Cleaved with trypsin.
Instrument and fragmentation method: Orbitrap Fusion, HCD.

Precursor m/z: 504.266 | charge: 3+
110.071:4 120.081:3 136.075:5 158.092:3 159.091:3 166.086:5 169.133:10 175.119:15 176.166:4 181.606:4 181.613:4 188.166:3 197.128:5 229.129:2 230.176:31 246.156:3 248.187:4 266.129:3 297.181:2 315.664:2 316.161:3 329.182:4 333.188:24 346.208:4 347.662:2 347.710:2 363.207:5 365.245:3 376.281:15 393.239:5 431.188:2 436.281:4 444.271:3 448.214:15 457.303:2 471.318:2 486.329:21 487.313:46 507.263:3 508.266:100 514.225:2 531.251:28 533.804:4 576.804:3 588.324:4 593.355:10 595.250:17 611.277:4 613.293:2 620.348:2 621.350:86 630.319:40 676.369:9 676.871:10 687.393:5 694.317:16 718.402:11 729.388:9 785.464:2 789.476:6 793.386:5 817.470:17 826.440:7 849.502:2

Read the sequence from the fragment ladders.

The precursor has m/z 504.266 and charge 3+, which gives a neutral mass of 1509.776 Da.

y series from the C-terminal end, starting value H2O + H+ (19.018):
y1 175.119: +156.101 = R
y2 246.156: +71.037 = A
y3 333.188: +87.032 = S
y4 448.214: +115.026 = D
y5 595.250: +147.036 = M(+15.99)
y6 694.317: +99.067 = V
y7 793.386: +99.069 = V
Mass difference, last y ion to MH+: 717.40 = a gap, not read here

b series | from N-terminus | start H+ (1.007):
b ion 621.350: +620.343 = a gap, not read here
b ion 718.402: +97.052 = P
b ion 817.470: +99.068 = V

Partial sequence: [gap 620.343]PVVM[Oxidation]DSAR.

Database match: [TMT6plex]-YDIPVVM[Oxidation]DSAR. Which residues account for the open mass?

- [TMT6plex]-YDI: calculated 620.337, observed 620.343
Whole peptide: calculated 1509.770 Da, measured 1509.776.

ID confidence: confident, 99%
Assigned peaks: y1 +R 175.119, y2 +A 246.156, y3 +S 333.188, y4 +D 448.214, y5 +M[Oxidation] 595.250, y6 +V 694.317, y6^2 347.662, y7 +V 793.386, b3 +[TMT6plex]-YDI 621.350, b4 +P 718.402, b5 +V 817.470, y1-NH3 158.092, y2-NH3 229.129, y3-NH3 316.161, y4-NH3 431.188, y5-CH4SO 531.251, y6-CH4SO 630.319, y6-CH4SO^2 315.664, y7-CH4SO 729.388, y8-CH4SO 826.440, a3 593.355, internal PV-CO 169.133, internal PV 197.128, Y immonium 136.075